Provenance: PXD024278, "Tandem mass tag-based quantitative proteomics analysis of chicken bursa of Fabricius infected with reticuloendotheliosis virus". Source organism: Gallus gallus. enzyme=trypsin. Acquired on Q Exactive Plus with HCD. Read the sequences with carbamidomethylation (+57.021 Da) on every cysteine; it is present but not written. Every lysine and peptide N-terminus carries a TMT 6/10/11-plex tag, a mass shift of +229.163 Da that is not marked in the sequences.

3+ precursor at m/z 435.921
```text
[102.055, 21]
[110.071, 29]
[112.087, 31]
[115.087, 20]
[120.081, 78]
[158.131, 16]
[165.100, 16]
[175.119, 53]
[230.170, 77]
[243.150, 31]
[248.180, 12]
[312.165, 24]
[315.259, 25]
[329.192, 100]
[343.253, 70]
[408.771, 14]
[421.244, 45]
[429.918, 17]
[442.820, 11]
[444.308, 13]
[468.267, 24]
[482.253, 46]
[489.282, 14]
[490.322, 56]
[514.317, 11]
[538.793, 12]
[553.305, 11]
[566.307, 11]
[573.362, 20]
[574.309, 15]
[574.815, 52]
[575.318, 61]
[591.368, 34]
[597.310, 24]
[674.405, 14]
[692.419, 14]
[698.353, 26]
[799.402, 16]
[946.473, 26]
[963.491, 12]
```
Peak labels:
102.055	imm E
112.087	imm R-17
120.081	imm F
165.100	y3(2+)
175.119	y1
230.170	tag ion
243.150	y4(2+)
312.165	y3-17
315.259	a1
329.192	y3
343.253	b1
429.918	parent-18(3+)
468.267	y4-17
482.253	y8(2+)
489.282	b6(2+)
490.322	b2
573.362	b3-18
591.368	b3
597.310	y5-17
674.405	b4-18
692.419	b4
698.353	y6-17
799.402	y7-17
946.473	y8-17
963.491	y8
Best candidate: IFTTERPGR, very strong, 99%
Chemical formula: C55[13C]4H97N16[15N]O16; Share of listed intensity explained: 72%; Cleavages seen: 7 of 8; Protein's organism: Gallus gallus; Precursor neutral mass: 1304.741 Da